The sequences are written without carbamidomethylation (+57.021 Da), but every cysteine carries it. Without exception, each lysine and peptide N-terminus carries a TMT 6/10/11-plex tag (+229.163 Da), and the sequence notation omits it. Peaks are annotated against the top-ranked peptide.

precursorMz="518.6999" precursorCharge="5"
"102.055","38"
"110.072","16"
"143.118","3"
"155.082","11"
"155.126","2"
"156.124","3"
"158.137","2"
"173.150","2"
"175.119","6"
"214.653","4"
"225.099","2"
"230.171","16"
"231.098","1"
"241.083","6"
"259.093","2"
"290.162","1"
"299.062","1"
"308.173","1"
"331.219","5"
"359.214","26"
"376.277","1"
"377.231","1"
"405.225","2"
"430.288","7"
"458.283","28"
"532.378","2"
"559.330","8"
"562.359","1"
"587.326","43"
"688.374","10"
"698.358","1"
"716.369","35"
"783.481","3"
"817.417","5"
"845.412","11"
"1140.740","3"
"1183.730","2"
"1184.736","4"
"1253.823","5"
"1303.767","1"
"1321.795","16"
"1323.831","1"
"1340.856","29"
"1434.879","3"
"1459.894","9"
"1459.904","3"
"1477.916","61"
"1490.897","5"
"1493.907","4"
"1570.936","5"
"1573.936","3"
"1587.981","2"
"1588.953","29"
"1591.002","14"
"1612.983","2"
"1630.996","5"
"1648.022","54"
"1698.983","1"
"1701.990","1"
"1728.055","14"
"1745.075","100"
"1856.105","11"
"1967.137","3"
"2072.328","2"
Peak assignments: {"175.119": "y1+", "532.378": "y2+", "783.481": "y4+", "1140.740": "y5+", "1253.823": "y6+", "1340.856": "y7+", "1477.916": "y8+", "1591.002": "y9+", "1648.022": "y10+", "1745.075": "y11+", "359.214": "b1+", "458.283": "b2+", "587.326": "b3+", "716.369": "b4+", "845.412": "b5+", "562.359": "y5-NH3++", "1323.831": "y7-NH3+", "1459.904": "y8-H2O+", "1630.996": "y10-NH3+", "1728.055": "y11-NH3+", "1856.105": "y12-H2O+", "698.358": "b4-H2O+", "331.219": "a1+", "430.288": "a2+", "559.330": "a3+", "688.374": "a4+", "817.417": "a5+", "155.082": "int PG", "225.099": "int HS", "231.098": "int EE-CO", "241.083": "int EE-H2O", "259.093": "int EE", "308.173": "int GIH", "405.225": "int PGIH", "102.055": "immonium E", "110.072": "immonium H", "230.171": "cleaved tag"}
Peptide call: EVEEEPGIHSLKHNKR
Est. probability: 99%
Could also be: -
Molecular formula: C105[13C]12H192N29[15N]3O33 | Protein's organism: Homo sapiens | Measured neutral mass: 2588.463 Da

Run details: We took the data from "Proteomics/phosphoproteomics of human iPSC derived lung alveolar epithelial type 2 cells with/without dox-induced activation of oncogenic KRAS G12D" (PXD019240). The material is from Homo sapiens. The digestion used trypsin. The instrument in this experiment was Q Exactive HF-X. Peaks come from MaxQuant's processed lists, in which most multiply charged fragments are given as 1+.